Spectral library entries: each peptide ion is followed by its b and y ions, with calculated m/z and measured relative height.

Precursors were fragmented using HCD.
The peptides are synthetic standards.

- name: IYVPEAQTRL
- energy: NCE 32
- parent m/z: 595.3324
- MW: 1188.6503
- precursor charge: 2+
MZ	INTENSITY	annotation
814.442	100	y7+
277.155	49	b2+
407.725	26	y7++
913.510	18	y8+
588.346	13	y5+
717.389	8	y6+
457.259	3	y8++
1076.573	3	y9+
376.223	2	b3+
517.309	1	y4+
//

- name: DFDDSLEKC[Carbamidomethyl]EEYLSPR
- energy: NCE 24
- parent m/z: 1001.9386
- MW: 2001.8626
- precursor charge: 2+
MZ	INTENSITY	annotation
1053.467	100	y8+
944.425	92	y15++
755.864	76	y12++
813.377	72	y13++
359.204	62	y3+
1181.562	62	y9+
1310.604	51	y10+
635.351	50	y5+
272.172	43	y2+
870.891	35	y14++
580.189	28	b5+
764.394	26	y6+
822.315	25	b7+
1368.526	21	b11+
1644.673	21	b13+
893.436	18	y7+
472.288	17	y4+
693.273	17	b6+
1423.689	17	y11+
378.130	14	b3+
493.157	14	b4+
263.103	11	b2+
1239.483	11	b10+
175.119	10	y1+
591.285	10	y9++
1731.705	10	b14+
655.806	8	y10++
712.348	7	y11++
950.410	7	b8+
1110.441	6	b9+
//

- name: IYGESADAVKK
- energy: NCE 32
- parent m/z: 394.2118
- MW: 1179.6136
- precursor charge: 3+
MZ	INTENSITY	annotation
275.208	100	y2+
718.409	87	y7+
560.340	52	y5+
445.313	50	y4+
904.473	45	y9+
147.113	38	y1+
631.377	36	y6+
374.276	30	y3+
359.708	16	y7++
847.452	14	y8+
277.155	12	b2+
452.740	12	y9++
223.160	6	y4++
316.192	5	y6++
334.176	5	b3+
534.272	5	y10++
280.674	3	y5++
424.230	2	y8++
463.219	2	b4+
//